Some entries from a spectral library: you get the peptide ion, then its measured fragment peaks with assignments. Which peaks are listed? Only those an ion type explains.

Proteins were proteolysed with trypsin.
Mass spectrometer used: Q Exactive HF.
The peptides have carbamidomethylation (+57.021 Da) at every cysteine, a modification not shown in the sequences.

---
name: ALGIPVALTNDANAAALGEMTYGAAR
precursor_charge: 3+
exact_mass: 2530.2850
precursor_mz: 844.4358
masses: [175.12, 185.13, 186.09, 187.07, 197.13, 242.15, 246.16, 268.16, 317.19, 327.24, 355.23, 371.19, 374.21, 381.25, 537.28, 551.36, 622.39, 638.32, 735.48, 769.36, 898.41, 937.41, 955.43, 1068.51, 1136.63, 1139.55, 1210.59, 1281.63]
heights: [183, 233, 54, 70, 80, 575, 63, 146, 51, 453, 251, 55, 164, 70, 163, 65, 101, 236, 65, 298, 210, 53, 999, 309, 59, 263, 144, 57]
assignment: ["y1", "b2", "int(AN)", "int(DA)", "int(PV)", "b3", "y2", "int(GIP)", "y3", "a4", "b4", "int(ALGE)", "y4", "int(LGIP)", "y5", "b6", "b7", "y6", "b8", "y7", "y8", "y9-H2O", "y9", "y10", "b12", "y11", "y12", "y13"]
Assignment confidence: 0.99